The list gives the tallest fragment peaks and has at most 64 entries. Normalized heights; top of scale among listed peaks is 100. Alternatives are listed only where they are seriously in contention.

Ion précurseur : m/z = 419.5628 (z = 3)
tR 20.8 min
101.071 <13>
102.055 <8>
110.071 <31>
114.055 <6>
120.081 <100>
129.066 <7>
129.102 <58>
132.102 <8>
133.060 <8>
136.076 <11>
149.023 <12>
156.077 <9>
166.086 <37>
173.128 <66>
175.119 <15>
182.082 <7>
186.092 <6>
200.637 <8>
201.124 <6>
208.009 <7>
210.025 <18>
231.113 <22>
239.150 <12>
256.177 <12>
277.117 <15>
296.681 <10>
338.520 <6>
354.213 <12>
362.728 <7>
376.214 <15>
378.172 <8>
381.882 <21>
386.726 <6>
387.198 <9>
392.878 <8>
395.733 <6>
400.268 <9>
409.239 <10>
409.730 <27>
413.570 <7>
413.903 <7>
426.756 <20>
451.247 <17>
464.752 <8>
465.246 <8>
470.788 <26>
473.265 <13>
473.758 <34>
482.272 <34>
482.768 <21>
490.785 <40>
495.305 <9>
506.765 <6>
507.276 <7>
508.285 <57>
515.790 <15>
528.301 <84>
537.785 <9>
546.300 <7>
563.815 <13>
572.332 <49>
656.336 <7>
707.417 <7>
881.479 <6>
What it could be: {"VRKPPEQQQF": "90%"}
Mods: none; Calculated monoisotopic mass: 1255.6673 Da; Source protein: Double-stranded RNA-specific editase B2 (ADARB2, Q9NS39); Precursor neutral mass: 1255.667 Da; Residues the ladder does not order: V1-R2, K3-E6
Peaks accounted for:
ion	m/z
y1+	166.086
b2+	256.177
b6+	707.417
b6++	354.213
b8++	482.272
b9++	546.300
y2-NH3+	277.117
b2-NH3+	239.150
b2-NH3++	120.081
b7-H2O++	409.239
b7-NH3++	409.730
b8-H2O++	473.265
b8-NH3++	473.758
b9-NH3++	537.785
immonium Q	101.071
immonium E	102.055

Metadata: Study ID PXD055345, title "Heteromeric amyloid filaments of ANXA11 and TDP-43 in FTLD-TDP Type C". Organism: Homo sapiens. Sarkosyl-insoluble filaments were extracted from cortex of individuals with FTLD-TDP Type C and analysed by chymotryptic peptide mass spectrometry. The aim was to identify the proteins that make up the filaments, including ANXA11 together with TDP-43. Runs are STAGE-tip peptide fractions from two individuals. Conditions of this sample: material: prefrontal cortex, sarkosyl-insoluble filament extract; clinical group: FTLD-TDP type C; extract: sarkosyl-insoluble, chymotrypsin digest; fraction: 2. Protein digestion was performed with chymotrypsin. Acquired on Q Exactive Plus with HCD.